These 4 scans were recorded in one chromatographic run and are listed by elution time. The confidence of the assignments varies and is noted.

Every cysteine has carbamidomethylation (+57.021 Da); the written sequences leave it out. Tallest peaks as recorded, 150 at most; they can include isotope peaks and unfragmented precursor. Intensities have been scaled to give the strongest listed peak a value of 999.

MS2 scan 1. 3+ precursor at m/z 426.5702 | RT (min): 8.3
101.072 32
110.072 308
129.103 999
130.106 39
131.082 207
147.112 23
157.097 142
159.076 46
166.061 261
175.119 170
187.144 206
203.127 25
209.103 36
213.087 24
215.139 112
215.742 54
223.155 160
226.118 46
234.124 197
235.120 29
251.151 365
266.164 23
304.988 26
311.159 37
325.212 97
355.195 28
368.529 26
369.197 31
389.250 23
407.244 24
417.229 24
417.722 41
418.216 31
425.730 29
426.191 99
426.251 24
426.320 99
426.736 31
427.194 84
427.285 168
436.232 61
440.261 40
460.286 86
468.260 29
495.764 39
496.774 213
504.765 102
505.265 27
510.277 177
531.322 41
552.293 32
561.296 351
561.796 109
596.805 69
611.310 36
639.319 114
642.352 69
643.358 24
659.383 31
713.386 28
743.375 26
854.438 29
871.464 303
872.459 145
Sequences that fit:
  GVIHPN(deam)QAANKK	0.95
Modified residues: deamidation on N6
Chemical formula: C55H92N18O17
Fragment matches: y1 = 147.112 | y3 = 389.250 | y4 = 460.286 | y5 = 531.322 | y5(2+) = 266.164 | y6 = 659.383 | y8 = 871.464 | y8(2+) = 436.232 | y9(2+) = 504.765 | y10(2+) = 561.296 | b2 = 157.097 | b4 = 407.244 | y6-17 = 642.352 | y8-17 = 854.438 | a2 = 129.103 | int(PN(deam)) = 213.087 | int(IH-28) = 223.155 | int(HP) = 235.120 | int(IH) = 251.151 | Imm-Q = 101.072 | Imm-H = 110.072 | a2 isotope = 130.106 | y9(2+) isotope = 505.265 | y10(2+) isotope = 561.796 | y6-17 isotope = 643.358

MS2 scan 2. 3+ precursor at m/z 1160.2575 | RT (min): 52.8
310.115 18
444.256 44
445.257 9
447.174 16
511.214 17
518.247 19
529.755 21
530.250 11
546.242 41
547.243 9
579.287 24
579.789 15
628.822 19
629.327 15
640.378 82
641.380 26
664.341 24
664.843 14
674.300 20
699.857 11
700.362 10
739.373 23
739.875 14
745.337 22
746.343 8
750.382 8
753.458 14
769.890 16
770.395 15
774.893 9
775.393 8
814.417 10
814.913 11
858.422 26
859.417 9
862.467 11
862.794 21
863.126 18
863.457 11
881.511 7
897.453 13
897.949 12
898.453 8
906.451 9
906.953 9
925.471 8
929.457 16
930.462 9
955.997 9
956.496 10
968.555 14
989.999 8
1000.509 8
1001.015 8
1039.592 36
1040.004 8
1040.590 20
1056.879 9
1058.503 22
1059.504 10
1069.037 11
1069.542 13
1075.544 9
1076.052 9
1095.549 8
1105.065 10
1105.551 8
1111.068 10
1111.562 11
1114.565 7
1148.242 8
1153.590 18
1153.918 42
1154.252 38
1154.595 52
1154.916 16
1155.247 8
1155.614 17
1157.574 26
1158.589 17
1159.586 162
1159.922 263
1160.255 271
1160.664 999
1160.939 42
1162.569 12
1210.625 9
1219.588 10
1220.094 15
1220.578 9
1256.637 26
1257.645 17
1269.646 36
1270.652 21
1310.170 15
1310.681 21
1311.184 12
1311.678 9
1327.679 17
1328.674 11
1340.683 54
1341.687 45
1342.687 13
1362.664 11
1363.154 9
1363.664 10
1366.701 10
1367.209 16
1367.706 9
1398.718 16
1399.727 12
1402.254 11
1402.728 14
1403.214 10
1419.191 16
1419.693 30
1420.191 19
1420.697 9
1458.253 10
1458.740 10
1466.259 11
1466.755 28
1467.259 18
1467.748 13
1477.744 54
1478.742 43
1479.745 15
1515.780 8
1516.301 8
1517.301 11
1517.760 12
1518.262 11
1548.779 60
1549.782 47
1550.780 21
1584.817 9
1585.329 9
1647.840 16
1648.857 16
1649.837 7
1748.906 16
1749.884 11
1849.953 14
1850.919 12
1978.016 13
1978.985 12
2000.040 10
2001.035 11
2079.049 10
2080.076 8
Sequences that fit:
  HGDHVQALAEVVAATGATTVAHADDASQIPVPTAR with an M+2 precursor	0.99
Modified residues: none
Chemical formula: C148H238N46O51
Fragment matches: y4 = 444.256 | y6 = 640.378 | y7 = 753.458 | y8 = 881.511 | y9 = 968.555 | y10 = 1039.592 | y12 = 1269.646 | y13 = 1340.683 | y14 = 1477.744 | y14(2+) = 739.373 | y15 = 1548.779 | y15(2+) = 774.893 | y16 = 1647.840 | y17 = 1748.906 | y18 = 1849.953 | y18(2+) = 925.471 | y20 = 1978.016 | y21 = 2079.049 | y22(2+) = 1075.544 | y23(2+) = 1111.068 | y27(2+) = 1310.170 | y28(2+) = 1366.701 | y29(2+) = 1402.254 | y30(2+) = 1466.259 | y31(2+) = 1515.780 | b3 = 310.115 | b4 = 447.174 | b5 = 546.242 | b6 = 674.300 | b7 = 745.337 | b8 = 858.422 | b9 = 929.457 | b10 = 1058.503 | b10(2+) = 529.755 | b11 = 1157.574 | b11(2+) = 579.287 | b12 = 1256.637 | b12(2+) = 628.822 | b13 = 1327.679 | b13(2+) = 664.341 | b14 = 1398.718 | b14(2+) = 699.857 | b15(2+) = 750.382 | b17(2+) = 814.417 | b21 = 2000.040 | b21(2+) = 1000.509 | b22(2+) = 1069.037 | b25(2+) = 1219.588 | b28(2+) = 1362.664 | b29(2+) = 1419.191 | b16-18(2+) = 769.890 | b19-18(2+) = 906.451 | b20-18(2+) = 955.997 | b23-18(2+) = 1095.549 | a5 = 518.247 | precursor-18(3+) = 1153.590 | precursor-17(3+) = 1153.918 | precursor(3+) = 1159.586 | y4 isotope = 445.257 | b5 isotope = 547.243 | b11(2+) isotope = 579.789 | b12(2+) isotope = 629.327 | y6 isotope = 641.380 | b13(2+) isotope = 664.843 | b14(2+) isotope = 700.362 | y14(2+) isotope = 739.875 | b7 isotope = 746.343 | b16-18(2+) isotope = 770.395 | y15(2+) isotope = 775.393 | b17(2+) isotope = 814.913 | b19-18(2+) isotope = 906.953 | b9 isotope = 930.462 | b20-18(2+) isotope = 956.496 | b21(2+) isotope = 1001.015 | y10 isotope = 1040.590 | b10 isotope = 1059.504 | b22(2+) isotope = 1069.542 | y22(2+) isotope = 1076.052 | y23(2+) isotope = 1111.562 | precursor-17(3+) isotope = 1154.252 | precursor-17(3+) 2nd isotope = 1154.595 | precursor(3+) isotope = 1159.922 | precursor(3+) 2nd isotope = 1160.255 | b25(2+) isotope = 1220.094 | b12 isotope = 1257.645 | y12 isotope = 1270.652 | y27(2+) isotope = 1310.681 | y27(2+) 2nd isotope = 1311.184 | y27(2+) 3rd isotope = 1311.678 | b13 isotope = 1328.674 | y13 isotope = 1341.687 | y13 2nd isotope = 1342.687 | b28(2+) isotope = 1363.154 | b28(2+) 2nd isotope = 1363.664 | y28(2+) isotope = 1367.209 | y28(2+) 2nd isotope = 1367.706 | b14 isotope = 1399.727 | b29(2+) isotope = 1419.693 | b29(2+) 2nd isotope = 1420.191 | b29(2+) 3rd isotope = 1420.697 | y30(2+) isotope = 1466.755 | y30(2+) 2nd isotope = 1467.259 | y14 isotope = 1478.742 | y14 2nd isotope = 1479.745 | y15 isotope = 1549.782 | y15 2nd isotope = 1550.780 | y16 isotope = 1648.857 | b21 isotope = 2001.035

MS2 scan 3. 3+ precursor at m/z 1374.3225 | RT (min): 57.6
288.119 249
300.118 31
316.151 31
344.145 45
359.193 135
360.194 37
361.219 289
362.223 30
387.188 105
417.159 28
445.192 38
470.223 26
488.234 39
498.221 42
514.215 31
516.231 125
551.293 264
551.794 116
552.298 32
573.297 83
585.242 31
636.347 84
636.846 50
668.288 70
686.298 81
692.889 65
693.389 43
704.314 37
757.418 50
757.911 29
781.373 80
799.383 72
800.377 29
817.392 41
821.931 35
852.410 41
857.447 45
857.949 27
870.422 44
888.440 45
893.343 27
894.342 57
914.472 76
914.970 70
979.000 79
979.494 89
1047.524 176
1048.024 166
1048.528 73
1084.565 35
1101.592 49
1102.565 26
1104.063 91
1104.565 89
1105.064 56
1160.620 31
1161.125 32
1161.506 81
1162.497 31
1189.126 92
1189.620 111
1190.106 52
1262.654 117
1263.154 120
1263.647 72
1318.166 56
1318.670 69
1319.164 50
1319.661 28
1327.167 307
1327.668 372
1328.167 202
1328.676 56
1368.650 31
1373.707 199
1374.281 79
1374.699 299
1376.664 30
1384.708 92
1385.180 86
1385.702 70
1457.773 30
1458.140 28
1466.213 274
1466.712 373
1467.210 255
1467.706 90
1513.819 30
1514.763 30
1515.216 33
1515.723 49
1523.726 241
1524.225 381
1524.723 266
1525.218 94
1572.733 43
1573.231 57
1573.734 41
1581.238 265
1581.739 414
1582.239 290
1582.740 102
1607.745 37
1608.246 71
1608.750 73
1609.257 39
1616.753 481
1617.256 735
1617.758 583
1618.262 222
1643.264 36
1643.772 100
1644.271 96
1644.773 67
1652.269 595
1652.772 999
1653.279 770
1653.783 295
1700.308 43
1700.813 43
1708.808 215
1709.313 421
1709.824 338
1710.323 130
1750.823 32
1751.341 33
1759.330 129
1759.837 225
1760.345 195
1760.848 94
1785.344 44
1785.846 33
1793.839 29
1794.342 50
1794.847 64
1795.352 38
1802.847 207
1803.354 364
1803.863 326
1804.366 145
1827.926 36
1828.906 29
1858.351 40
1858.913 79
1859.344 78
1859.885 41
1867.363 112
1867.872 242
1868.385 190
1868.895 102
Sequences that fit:
  ATDVESTLAADDYDEFGLLHENAEELGLPFAGRPDVSR with an M+1 precursor	0.99
Modified residues: none
Chemical formula: C179H271N47O65
Fragment matches: y3 = 361.219 | y5 = 573.297 | y8 = 857.447 | y10 = 1101.592 | y10(2+) = 551.293 | y12(2+) = 636.347 | y13(2+) = 692.889 | y14 = 1513.819 | y14(2+) = 757.418 | y15(2+) = 821.931 | y17 = 1827.926 | y17(2+) = 914.472 | y18(2+) = 979.000 | y19(2+) = 1047.524 | y20(2+) = 1104.063 | y21(2+) = 1160.620 | y22(2+) = 1189.126 | y23(2+) = 1262.654 | y24(2+) = 1327.167 | y25(2+) = 1384.708 | y26(2+) = 1466.213 | y27(2+) = 1523.726 | y28(2+) = 1581.238 | y29(2+) = 1616.753 | y30(2+) = 1652.269 | y31(2+) = 1708.808 | y32(2+) = 1759.330 | y33(2+) = 1802.847 | y34(2+) = 1867.363 | b3 = 288.119 | b4 = 387.188 | b5 = 516.231 | b7 = 704.314 | b8 = 817.392 | b9 = 888.440 | y10-17 = 1084.565 | y24-18(2+) = 1318.166 | y27-17(2+) = 1515.216 | y28-17(2+) = 1572.733 | y29-18(2+) = 1607.745 | y30-18(2+) = 1643.264 | y30-17(2+) = 1643.772 | y32-17(2+) = 1750.823 | y33-18(2+) = 1793.839 | y34-18(2+) = 1858.351 | b5-18 = 498.221 | b6-18 = 585.242 | b7-18 = 686.298 | b8-18 = 799.383 | b9-18 = 870.422 | a4 = 359.193 | a5 = 488.234 | int(TDV) = 316.151 | int(DVE) = 344.145 | int(TDVE) = 445.192 | a4 isotope = 360.194 | y3 isotope = 362.223 | y10(2+) isotope = 551.794 | y10(2+) 2nd isotope = 552.298 | y12(2+) isotope = 636.846 | y13(2+) isotope = 693.389 | y17(2+) isotope = 914.970 | y18(2+) isotope = 979.494 | y19(2+) isotope = 1048.024 | y19(2+) 2nd isotope = 1048.528 | y20(2+) isotope = 1104.565 | y20(2+) 2nd isotope = 1105.064 | y21(2+) isotope = 1161.125 | y22(2+) isotope = 1189.620 | y23(2+) isotope = 1263.154 | y23(2+) 2nd isotope = 1263.647 | y24-18(2+) isotope = 1318.670 | y24-18(2+) 2nd isotope = 1319.164 | y24-18(2+) 3rd isotope = 1319.661 | y24(2+) isotope = 1327.668 | y24(2+) 2nd isotope = 1328.167 | y24(2+) 3rd isotope = 1328.676 | y26(2+) isotope = 1466.712 | y26(2+) 2nd isotope = 1467.210 | y26(2+) 3rd isotope = 1467.706 | y27-17(2+) isotope = 1515.723 | y27(2+) isotope = 1524.225 | y27(2+) 2nd isotope = 1524.723 | y27(2+) 3rd isotope = 1525.218 | y28-17(2+) isotope = 1573.231 | y28-17(2+) 2nd isotope = 1573.734 | y28(2+) isotope = 1581.739 | y28(2+) 2nd isotope = 1582.239 | y28(2+) 3rd isotope = 1582.740 | y29-18(2+) isotope = 1608.246 | y29-18(2+) 2nd isotope = 1608.750 | y29-18(2+) 3rd isotope = 1609.257 | y29(2+) isotope = 1617.256 | y29(2+) 2nd isotope = 1617.758 | y29(2+) 3rd isotope = 1618.262 | y30-17(2+) isotope = 1644.271 | y30-17(2+) 2nd isotope = 1644.773 | y30(2+) isotope = 1652.772 | y30(2+) 2nd isotope = 1653.279 | y30(2+) 3rd isotope = 1653.783 | y31(2+) isotope = 1709.313 | y31(2+) 2nd isotope = 1709.824 | y31(2+) 3rd isotope = 1710.323 | y32(2+) isotope = 1759.837 | y32(2+) 2nd isotope = 1760.345 | y32(2+) 3rd isotope = 1760.848 | y33-18(2+) isotope = 1794.342 | y33-18(2+) 2nd isotope = 1794.847 | y33-18(2+) 3rd isotope = 1795.352 | y33(2+) isotope = 1803.354 | y33(2+) 2nd isotope = 1803.863 | y33(2+) 3rd isotope = 1804.366 | y34(2+) isotope = 1867.872 | y34(2+) 2nd isotope = 1868.385 | y34(2+) 3rd isotope = 1868.895

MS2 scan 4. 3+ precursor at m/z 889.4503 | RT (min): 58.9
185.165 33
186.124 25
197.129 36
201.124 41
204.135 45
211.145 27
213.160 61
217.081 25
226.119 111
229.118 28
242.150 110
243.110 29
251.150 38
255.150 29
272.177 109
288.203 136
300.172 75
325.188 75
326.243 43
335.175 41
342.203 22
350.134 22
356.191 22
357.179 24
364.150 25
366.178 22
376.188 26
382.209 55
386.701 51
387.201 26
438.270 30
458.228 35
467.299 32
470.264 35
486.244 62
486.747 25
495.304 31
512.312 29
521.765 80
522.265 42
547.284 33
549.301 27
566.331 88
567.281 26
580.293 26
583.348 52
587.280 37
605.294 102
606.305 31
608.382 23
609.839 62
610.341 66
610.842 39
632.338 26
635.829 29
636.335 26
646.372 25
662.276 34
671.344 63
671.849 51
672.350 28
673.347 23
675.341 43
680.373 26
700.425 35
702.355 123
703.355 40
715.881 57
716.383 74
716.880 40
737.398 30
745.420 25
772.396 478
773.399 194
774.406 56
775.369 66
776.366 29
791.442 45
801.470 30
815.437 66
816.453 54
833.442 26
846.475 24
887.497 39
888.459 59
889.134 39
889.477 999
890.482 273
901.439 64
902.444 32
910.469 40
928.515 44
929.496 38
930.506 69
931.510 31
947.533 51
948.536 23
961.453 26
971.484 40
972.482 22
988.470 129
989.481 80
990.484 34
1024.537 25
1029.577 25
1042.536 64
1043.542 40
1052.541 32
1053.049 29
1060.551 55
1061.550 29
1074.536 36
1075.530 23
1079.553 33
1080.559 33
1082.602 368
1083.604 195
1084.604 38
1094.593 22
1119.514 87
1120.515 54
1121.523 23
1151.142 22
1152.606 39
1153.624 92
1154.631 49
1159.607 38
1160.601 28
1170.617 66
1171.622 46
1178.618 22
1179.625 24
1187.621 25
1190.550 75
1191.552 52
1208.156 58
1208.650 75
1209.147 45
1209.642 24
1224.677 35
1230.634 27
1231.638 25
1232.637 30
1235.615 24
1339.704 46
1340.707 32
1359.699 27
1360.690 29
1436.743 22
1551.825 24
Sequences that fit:
  WLPGYASGEIITAVAM(ox)SEPGAGSDLR with an M+2 precursor	0.75
  WLP(ox)GYASGEIITAVAMSEPGAGSDLR with an M+2 precursor	0.10
The peaks do not settle the modification site.
Fragment matches under the best match: y2 = 288.203 | y5 = 547.284 | y7 = 675.341 | y8 = 772.396 | y8(2+) = 386.701 | y9 = 901.439 | y10 = 988.470 | b2 = 300.172 | b7 = 775.369 | b9 = 961.453 | b10 = 1074.536 | b11 = 1187.621 | b13 = 1359.699 | a2 = 272.177 | int(PGA) = 226.119 | int(AVA) = 242.150 | y8(2+) isotope = 387.201 | y8 isotope = 773.399 | y8 2nd isotope = 774.406 | b7 isotope = 776.366 | y9 isotope = 902.444 | y10 isotope = 989.481 | y10 2nd isotope = 990.484

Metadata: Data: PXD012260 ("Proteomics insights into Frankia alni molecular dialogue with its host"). The specimen is from Frankia alni ACN14a. Conditions of this sample: strain: ACN14a. Proteins were cut into peptides with trypsin. Data acquired on Q Exactive.